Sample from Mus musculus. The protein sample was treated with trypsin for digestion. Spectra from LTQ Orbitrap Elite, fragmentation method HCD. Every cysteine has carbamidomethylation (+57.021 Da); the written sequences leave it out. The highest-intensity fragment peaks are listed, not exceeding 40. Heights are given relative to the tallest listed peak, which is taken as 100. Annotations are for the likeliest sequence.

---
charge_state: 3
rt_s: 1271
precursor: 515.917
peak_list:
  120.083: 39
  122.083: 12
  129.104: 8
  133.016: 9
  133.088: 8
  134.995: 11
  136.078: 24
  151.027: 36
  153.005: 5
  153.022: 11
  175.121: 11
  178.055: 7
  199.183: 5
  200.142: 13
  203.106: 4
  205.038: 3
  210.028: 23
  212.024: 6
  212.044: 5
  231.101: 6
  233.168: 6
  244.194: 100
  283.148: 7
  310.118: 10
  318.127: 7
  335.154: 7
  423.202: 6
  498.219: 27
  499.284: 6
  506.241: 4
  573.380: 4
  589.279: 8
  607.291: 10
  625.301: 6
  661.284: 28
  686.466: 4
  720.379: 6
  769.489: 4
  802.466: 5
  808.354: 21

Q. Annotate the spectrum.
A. 120.083 -> immonium F, 136.078 -> immonium Y, 175.121 -> y1, 310.118 -> b3, 318.127 -> y2-NH3, 335.154 -> y2, 423.202 -> b4, 498.219 -> y3, 506.241 -> b5-H2O, 607.291 -> b6-H2O, 625.301 -> b6, 661.284 -> y4, 720.379 -> b7-H2O, 808.354 -> y5

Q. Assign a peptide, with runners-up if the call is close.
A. GDHLTTIFYYCR
Estimated probability: 0.90
Not ruled out: none

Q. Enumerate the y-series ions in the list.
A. y1, y2, y3, y4 and y5.

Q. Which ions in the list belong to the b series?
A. b3, b4 and b6.